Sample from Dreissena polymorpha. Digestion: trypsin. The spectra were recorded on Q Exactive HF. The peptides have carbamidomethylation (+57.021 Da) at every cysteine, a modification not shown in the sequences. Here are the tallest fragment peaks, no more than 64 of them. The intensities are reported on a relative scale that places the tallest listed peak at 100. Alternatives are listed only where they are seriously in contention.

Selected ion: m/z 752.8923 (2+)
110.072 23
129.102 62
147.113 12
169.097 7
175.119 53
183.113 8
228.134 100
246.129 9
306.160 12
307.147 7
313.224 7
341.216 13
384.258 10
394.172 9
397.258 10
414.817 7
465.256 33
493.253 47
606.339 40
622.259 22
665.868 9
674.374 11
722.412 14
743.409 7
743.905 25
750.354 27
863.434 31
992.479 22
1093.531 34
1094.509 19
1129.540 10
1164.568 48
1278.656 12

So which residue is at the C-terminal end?
Lysine, K.

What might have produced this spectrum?
1) GAVLATELKNNSCK, 99%

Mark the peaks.
129.102 -> y1-H2O; 147.113 -> y1; 228.134 -> b3; 307.147 -> y2; 313.224 -> a4; 341.216 -> b4; 394.172 -> y3; 622.259 -> y5; 750.354 -> y6; 863.434 -> y7; 992.479 -> y8; 1093.531 -> y9; 1164.568 -> y10